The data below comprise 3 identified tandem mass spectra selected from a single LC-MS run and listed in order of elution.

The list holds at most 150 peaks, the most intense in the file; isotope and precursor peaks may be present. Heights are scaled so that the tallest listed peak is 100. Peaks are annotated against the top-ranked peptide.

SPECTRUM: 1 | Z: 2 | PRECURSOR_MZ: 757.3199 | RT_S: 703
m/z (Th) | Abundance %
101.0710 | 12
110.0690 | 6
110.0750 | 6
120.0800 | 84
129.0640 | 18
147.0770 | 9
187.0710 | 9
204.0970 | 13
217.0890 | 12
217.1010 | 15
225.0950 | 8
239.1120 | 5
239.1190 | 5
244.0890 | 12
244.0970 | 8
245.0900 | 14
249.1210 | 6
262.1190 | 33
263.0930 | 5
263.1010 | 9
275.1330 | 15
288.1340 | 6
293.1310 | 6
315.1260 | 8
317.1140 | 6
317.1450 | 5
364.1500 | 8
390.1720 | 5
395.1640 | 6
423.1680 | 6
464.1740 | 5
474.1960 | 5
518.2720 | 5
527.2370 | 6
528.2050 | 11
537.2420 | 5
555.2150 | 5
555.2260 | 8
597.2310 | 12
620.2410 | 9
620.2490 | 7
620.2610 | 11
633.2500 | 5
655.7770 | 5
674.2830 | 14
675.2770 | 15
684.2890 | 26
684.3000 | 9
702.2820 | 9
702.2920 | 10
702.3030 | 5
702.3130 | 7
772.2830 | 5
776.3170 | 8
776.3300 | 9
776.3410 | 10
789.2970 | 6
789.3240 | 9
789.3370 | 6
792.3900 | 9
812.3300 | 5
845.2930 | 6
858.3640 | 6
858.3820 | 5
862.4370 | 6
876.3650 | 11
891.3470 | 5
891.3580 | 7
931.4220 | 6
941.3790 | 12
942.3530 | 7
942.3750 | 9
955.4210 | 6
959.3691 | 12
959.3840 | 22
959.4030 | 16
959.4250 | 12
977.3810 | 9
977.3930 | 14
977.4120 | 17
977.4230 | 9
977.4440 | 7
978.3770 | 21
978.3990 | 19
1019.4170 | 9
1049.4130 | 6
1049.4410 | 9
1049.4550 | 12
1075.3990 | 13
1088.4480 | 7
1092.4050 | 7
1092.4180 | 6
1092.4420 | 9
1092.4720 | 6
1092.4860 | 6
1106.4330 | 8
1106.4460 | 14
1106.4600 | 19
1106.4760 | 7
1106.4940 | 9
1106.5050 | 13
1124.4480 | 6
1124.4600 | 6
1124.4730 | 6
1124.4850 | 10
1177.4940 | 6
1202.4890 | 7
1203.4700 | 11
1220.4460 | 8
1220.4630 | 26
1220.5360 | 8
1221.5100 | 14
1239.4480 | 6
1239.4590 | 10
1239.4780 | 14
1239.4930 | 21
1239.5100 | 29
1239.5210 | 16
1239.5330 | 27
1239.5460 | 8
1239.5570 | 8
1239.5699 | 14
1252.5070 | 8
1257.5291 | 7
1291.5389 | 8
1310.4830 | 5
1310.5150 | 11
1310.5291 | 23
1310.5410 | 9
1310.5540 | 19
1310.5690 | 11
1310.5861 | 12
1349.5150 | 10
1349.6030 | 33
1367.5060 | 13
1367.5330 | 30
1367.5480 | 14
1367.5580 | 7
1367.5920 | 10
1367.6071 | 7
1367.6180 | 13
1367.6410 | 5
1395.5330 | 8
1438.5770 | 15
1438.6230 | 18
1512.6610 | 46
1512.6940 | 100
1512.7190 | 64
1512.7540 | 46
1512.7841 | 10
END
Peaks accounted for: y2 (147.0770); y3 (204.0970); y4 (275.1330); y6 (537.2420); y9 (812.3300); y13 (1252.5070); b2 (262.1190); b4 (464.1740); b6 (702.2820); b7 (789.3240); b7^2 (395.1640); b8 (876.3650); b9 (977.3930); b10 (1124.4850); b11 (1239.4930); b11^2 (620.2490); b12 (1310.5291); b12^2 (655.7770); b13 (1367.5480); b13^2 (684.2890); b14 (1438.5770); y2-H2O (129.0640); y7-H2O (620.2610); b2-NH3 (245.0900); b7-NH3 (772.2830); b9-H2O (959.3840); b10-H2O (1106.4600); b13-H2O (1349.5150); b13-H2O^2 (675.2770); a6 (674.2830); int(DAG) (244.0890); int(DAGA) (315.1260); int(NSD) (317.1140); int(TFD) (364.1500); H immonium (110.0690); F immonium (120.0800)
Rank 1: FNSDTHSSTFDAGAG 0.99
Precursor mass error: +8.9 ppm | Cleavages seen: 11 of 14 | From protein: Glyceraldehyde-3-phosphate dehydrogenase (GAPDH, P04406) | Species: Homo sapiens

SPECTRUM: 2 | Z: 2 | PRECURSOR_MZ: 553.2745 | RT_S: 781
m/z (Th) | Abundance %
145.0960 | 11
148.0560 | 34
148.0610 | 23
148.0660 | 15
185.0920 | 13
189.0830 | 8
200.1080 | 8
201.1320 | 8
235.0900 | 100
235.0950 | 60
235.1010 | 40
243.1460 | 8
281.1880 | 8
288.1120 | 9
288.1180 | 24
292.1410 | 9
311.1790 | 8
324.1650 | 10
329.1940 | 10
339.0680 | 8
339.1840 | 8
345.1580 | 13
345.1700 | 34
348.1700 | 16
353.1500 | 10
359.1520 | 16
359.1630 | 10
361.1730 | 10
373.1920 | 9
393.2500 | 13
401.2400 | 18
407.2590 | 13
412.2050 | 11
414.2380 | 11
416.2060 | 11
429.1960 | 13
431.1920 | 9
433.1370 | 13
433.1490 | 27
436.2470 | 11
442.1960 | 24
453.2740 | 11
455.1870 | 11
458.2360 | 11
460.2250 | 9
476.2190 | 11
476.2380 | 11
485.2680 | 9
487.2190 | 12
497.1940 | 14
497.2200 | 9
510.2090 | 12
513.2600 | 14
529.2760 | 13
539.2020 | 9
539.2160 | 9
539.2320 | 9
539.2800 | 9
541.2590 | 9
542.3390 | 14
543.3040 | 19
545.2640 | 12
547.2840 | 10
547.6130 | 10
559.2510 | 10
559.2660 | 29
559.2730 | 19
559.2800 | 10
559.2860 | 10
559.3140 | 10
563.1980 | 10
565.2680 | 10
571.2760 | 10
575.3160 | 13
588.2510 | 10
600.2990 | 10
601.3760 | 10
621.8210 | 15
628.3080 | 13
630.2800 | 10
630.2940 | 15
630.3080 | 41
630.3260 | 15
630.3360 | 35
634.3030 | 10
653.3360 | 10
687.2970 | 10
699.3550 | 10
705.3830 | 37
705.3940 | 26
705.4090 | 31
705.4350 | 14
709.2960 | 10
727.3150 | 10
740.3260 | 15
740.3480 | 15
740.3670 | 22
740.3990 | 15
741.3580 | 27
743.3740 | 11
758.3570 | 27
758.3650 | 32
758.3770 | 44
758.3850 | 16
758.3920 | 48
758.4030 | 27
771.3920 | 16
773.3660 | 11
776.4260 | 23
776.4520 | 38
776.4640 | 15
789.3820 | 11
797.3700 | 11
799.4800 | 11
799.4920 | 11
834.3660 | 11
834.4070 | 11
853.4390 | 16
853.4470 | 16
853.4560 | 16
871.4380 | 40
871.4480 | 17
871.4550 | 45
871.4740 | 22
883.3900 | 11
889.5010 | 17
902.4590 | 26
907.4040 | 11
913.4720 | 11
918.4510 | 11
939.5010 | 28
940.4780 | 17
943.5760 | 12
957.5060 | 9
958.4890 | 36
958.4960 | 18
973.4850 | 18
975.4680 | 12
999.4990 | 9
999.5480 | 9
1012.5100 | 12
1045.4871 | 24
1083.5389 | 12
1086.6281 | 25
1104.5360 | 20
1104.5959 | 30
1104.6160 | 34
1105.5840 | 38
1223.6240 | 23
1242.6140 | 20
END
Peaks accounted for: y1 (148.0610); y2 (235.0900); y3 (348.1700); y4 (476.2380); y5 (547.2840); y8 (834.3660); b6 (559.2730); b7 (630.3080); b8 (758.3650); b9 (871.4550); b10 (958.4890); y4-H2O (458.2360); y5-H2O (529.2760); y6-H2O (600.2990); b6-H2O (541.2590); b8-H2O (740.3480); b8-NH3 (741.3580); b9-H2O (853.4390); b10-H2O (940.4780); a2 (145.0960); int(DTA) (288.1180); int(DTAA) (359.1520)
Rank 1: TAVDTAAQISE 0.85
Precursor mass error: +4.1 ppm | Cleavages seen: 6 of 10 | From protein: HLA class I histocompatibility antigen, alpha chain E (HLA-E, P13747) | Species: Homo sapiens

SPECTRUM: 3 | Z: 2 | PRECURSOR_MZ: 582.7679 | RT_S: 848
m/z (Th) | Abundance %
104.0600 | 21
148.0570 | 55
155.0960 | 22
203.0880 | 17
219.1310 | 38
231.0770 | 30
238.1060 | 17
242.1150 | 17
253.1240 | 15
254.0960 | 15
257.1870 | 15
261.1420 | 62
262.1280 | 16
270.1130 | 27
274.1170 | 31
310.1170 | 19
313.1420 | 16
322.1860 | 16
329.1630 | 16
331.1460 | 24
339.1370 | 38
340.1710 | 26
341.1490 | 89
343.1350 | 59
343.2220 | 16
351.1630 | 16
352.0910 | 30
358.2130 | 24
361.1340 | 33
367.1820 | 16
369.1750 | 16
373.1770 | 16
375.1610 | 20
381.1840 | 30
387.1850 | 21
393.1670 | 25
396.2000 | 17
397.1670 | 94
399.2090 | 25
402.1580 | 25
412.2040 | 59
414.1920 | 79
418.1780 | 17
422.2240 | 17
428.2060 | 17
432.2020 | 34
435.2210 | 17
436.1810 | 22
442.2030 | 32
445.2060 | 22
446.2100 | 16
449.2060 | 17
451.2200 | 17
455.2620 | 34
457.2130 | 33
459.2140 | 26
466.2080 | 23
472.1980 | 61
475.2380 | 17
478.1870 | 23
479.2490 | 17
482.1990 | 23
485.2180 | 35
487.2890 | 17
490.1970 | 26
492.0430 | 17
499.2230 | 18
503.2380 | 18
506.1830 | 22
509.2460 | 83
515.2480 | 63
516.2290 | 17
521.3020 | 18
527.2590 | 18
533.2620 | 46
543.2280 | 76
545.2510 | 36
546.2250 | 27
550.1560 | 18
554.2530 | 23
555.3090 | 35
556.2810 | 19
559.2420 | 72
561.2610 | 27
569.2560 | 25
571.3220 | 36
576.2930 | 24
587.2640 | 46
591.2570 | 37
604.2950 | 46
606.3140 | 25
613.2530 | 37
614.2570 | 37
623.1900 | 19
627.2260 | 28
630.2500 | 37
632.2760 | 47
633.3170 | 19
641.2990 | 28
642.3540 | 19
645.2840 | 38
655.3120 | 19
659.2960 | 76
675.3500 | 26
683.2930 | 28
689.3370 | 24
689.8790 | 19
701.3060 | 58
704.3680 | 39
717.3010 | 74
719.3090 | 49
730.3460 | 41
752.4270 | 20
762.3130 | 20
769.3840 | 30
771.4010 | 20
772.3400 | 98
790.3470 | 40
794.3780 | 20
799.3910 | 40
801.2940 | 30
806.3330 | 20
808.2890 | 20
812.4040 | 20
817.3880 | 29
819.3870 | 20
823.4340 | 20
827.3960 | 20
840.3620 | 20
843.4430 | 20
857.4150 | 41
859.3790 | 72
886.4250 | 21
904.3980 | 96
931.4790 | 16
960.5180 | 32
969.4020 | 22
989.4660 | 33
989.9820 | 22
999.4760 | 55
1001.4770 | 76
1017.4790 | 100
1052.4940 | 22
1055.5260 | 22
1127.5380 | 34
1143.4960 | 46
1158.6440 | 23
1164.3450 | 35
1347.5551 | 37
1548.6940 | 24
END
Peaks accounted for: y1 (148.0570); y2 (261.1420); y5 (533.2620); y6 (604.2950); y7 (675.3500); b5 (490.1970); b7 (632.2760); b8 (719.3090); b9 (790.3470); b10 (904.3980); b11 (1017.4790); y4-H2O (428.2060); y5-H2O (515.2480); y5-NH3 (516.2290); y6-NH3 (587.2640); y9-H2O (859.3790); b3-H2O (270.1130); b4-H2O (341.1490); b5-H2O (472.1980); b6-H2O (543.2280); b7-H2O (614.2570); b8-H2O (701.3060); b9-H2O (772.3400); b11-H2O (999.4760)
Rank 1: ESAAMAASANIE 0.90
Precursor mass error: +7.2 ppm | Cleavages seen: 7 of 11 | From protein: Porimin (TMEM123, Q8N131) | Species: Homo sapiens

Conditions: Taxon: Homo sapiens. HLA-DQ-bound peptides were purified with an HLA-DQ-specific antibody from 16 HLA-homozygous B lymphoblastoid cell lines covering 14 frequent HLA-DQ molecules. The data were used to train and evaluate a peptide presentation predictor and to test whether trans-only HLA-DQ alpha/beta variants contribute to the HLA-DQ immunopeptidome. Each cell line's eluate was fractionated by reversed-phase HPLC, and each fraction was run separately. HLA-DQ affinity purification with SPVL3 antibody from cell pellets, acid elution, offline C18 RP-HPLC fractionation at pH 2 (2-min fractions), with iRT peptides added; nanoLC C18 gradient, TripleTOF 5600, positive mode IDA with CID. The sample: run type: fraction series; strain: IHW09075; material: HLA-homozygous B lymphoblastoid cells; medium: RPMI with 15% fetal bovine serum and sodium pyruvate; extract: HLA-DQ-bound peptides (SPVL3 antibody affinity eluate); fraction: RP-HPLC fraction 17. Sample preparation did not include digestion with a protease. Acquired on TripleTOF 5600.